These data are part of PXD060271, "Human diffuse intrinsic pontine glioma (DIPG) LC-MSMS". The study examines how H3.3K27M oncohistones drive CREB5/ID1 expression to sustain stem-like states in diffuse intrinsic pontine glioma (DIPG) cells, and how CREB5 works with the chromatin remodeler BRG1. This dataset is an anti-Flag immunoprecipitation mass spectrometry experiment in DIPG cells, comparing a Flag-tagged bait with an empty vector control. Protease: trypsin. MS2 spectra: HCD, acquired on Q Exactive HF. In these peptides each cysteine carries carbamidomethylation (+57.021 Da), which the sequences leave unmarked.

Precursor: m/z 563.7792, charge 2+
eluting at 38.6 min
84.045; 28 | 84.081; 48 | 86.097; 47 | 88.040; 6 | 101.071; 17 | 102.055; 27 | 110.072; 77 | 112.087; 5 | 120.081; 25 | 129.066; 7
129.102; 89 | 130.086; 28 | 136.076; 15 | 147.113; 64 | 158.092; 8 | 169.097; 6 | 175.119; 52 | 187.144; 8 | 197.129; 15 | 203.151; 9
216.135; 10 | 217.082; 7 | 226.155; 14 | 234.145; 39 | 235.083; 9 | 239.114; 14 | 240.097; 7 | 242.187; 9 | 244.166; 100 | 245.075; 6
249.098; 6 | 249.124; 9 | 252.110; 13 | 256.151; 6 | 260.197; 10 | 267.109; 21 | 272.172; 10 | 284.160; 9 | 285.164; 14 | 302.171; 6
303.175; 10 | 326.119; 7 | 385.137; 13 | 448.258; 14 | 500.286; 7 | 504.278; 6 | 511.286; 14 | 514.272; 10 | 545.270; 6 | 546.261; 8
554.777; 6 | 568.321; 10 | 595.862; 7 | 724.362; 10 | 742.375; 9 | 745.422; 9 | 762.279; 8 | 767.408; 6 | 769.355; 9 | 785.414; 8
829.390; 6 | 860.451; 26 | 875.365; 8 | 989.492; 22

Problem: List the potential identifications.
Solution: HEDQLEVTR [99%]

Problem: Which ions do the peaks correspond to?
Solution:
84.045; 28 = E-H2O immonium | 84.081; 48 = ? | 86.097; 47 = L/I immonium | 88.040; 6 = D immonium | 101.071; 17 = Q immonium | 102.055; 27 = E immonium | 110.072; 77 = H immonium | 112.087; 5 = R-NH3 immonium | 120.081; 25 = ? | 129.066; 7 = ?
129.102; 89 = ? | 130.086; 28 = ? | 136.076; 15 = ? | 147.113; 64 = ? | 158.092; 8 = y1-NH3 | 169.097; 6 = ? | 175.119; 52 = y1 | 187.144; 8 = ? | 197.129; 15 = ? | 203.151; 9 = ?
216.135; 10 = ? | 217.082; 7 = ? | 226.155; 14 = ? | 234.145; 39 = ? | 235.083; 9 = ? | 239.114; 14 = a2 | 240.097; 7 = ? | 242.187; 9 = ? | 244.166; 100 = ? | 245.075; 6 = ?
249.098; 6 = b2-H2O | 249.124; 9 = ? | 252.110; 13 = ? | 256.151; 6 = ? | 260.197; 10 = ? | 267.109; 21 = b2 | 272.172; 10 = ? | 284.160; 9 = ? | 285.164; 14 = ? | 302.171; 6 = ?
303.175; 10 = ? | 326.119; 7 = ? | 385.137; 13 = ? | 448.258; 14 = ? | 500.286; 7 = ? | 504.278; 6 = y4 | 511.286; 14 = ? | 514.272; 10 = ? | 545.270; 6 = ? | 546.261; 8 = ?
554.777; 6 = precursor-H2O^2 | 568.321; 10 = ? | 595.862; 7 = ? | 724.362; 10 = ? | 742.375; 9 = ? | 745.422; 9 = y6 | 762.279; 8 = ? | 767.408; 6 = ? | 769.355; 9 = ? | 785.414; 8 = ?
829.390; 6 = ? | 860.451; 26 = y7 | 875.365; 8 = ? | 989.492; 22 = y8

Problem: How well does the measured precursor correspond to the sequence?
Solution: Computed m/z 563.7780, giving +2.1 ppm error.

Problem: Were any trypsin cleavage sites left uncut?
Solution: Zero missed sites.

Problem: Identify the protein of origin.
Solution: Ankyrin repeat and LEM domain-containing protein 2 (ANKLE2, Q86XL3), residues 810 to 818.